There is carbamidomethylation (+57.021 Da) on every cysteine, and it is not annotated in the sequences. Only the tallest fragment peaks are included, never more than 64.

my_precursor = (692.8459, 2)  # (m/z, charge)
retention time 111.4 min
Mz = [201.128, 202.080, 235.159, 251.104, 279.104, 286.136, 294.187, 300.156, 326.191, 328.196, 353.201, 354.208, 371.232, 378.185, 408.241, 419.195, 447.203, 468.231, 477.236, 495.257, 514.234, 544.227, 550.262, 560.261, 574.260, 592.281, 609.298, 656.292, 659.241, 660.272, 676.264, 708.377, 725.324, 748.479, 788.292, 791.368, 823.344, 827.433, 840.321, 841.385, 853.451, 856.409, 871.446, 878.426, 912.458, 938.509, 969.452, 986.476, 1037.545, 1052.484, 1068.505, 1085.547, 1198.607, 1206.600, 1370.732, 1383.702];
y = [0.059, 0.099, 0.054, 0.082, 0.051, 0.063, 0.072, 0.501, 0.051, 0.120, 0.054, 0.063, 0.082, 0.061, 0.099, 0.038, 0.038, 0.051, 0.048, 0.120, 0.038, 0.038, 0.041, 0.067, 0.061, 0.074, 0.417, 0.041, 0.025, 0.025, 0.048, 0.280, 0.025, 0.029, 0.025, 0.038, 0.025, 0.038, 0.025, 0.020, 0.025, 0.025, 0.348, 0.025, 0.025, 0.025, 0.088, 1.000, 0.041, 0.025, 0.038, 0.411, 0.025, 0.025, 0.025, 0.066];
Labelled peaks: 294.187 -> y2 +FK | 495.257 -> y4 +SN | 609.298 -> y5 +N | 708.377 -> y6 +V | 871.446 -> y7 +Y | 986.476 -> y8 +D | 1085.547 -> y9 +V | 1198.607 -> y10 +L | 300.156 -> b3 +ADL | 477.236 -> y4-H2O | 592.281 -> y5-NH3 | 969.452 -> y8-NH3 | 1068.505 -> y9-NH3
Assignment: ADLVDYVNSNFK
Match confidence: 99%
Elemental formula: C62H93N15O21
Explained intensity: 63%
Bonds covered: 8 of 11
Measured neutral mass: 1383.677 Da

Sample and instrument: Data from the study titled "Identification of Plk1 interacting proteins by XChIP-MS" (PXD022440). The sample under study is from Xenopus laevis. The study asks which chromatin-bound and nuclear proteins interact with Polo-like kinase 1 during unperturbed DNA replication in Xenopus egg extracts. Sperm nuclei replicated in extract for 15 or 60 minutes were cross-linked, their chromatin was sheared, and it was immunoprecipitated with anti-Plk1 or pre-immune control serum before shotgun proteomics. Enzymatic digestion was performed using trypsin. Run on TripleTOF 4600.